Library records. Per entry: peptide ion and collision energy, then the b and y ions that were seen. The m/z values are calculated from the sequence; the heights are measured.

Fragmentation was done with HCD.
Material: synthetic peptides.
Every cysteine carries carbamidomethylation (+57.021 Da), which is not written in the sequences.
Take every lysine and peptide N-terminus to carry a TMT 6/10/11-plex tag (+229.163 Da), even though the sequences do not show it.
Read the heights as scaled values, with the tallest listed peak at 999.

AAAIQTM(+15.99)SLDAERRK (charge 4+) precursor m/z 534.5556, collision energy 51
```
	266.69 10 y2(2+)
	296.86 30 y5(3+)
	301.21 190 b1
	344.74 60 y3(2+)
	372.24 599 b2
	376.28 190 y1
	443.28 999 b3
	444.78 120 y5(2+)
	502.30 20 y6(2+)
	532.38 20 y2
	556.37 210 b4
	558.84 20 y7(2+)
	602.35 30 y8(2+)
	684.42 30 b5
```

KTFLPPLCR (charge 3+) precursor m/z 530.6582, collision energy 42
```
	175.12 350 y1
	273.15 40 y4(2+)
	294.22 130 b1(2+)
	321.67 90 y5(2+)
	335.15 60 y2
	344.74 330 b2(2+)
	418.28 859 b3(2+)
	448.23 30 y3
	474.82 999 b4(2+)
	523.34 120 b5(2+)
	545.29 230 y4
	587.43 40 b1
	628.41 20 b7(2+)
	642.34 460 y5
	688.48 30 b2
	708.43 20 b8(2+)
	755.42 70 y6
	835.54 50 b3
	902.49 50 y7
	948.63 50 b4
	1003.54 70 y8
```

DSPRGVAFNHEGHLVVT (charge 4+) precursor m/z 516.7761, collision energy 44
```
	110.07 999 imm. H
	120.07 90 y1
	219.13 60 y2
	343.20 30 b4(2+)
	345.20 130 b1
	421.24 20 b6(2+)
	432.23 60 b2
	437.56 60 b10(3+)
	456.76 50 b7(2+)
	480.58 80 b11(3+)
	499.59 100 b12(3+)
	545.27 50 b13(3+)
	587.31 500 b9(2+)
	655.84 180 b10(2+)
	720.37 160 b11(2+)
	748.88 180 b12(2+)
	1173.62 50 b9
```

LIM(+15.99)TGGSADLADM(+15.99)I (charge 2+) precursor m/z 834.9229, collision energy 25
```
	343.25 939 b1
	456.34 400 b2
	465.20 120 y4
	603.37 400 b3
	704.42 300 b4
	761.44 380 b5
	818.46 380 b6
	905.50 529 b7
	976.53 709 b8
	1091.56 999 b9
	1204.64 719 b10
```

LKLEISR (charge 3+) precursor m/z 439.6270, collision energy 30
```
	175.12 400 y1
	262.15 30 y2
	343.25 70 b1
	350.76 150 b2(2+)
	375.24 200 y3
	407.30 130 b3(2+)
	471.82 999 b4(2+)
	487.81 240 y6(2+)
	504.28 50 y4
	528.37 480 b5(2+)
	571.88 539 b6(2+)
	617.36 80 y5
	942.64 10 b4
```

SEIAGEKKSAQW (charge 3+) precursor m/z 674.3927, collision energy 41
```
	205.10 40 y1
	317.20 320 b1
	446.24 999 b2
	559.33 519 b3
	587.35 120 b7(2+)
	603.37 220 y6(2+)
	630.37 410 b4
	687.39 360 b5
	696.41 110 y8(2+)
	731.92 250 y9(2+)
	788.47 290 y10(2+)
	816.43 340 b6
	848.48 200 y5
	852.99 90 y11(2+)
	1391.80 80 y8
```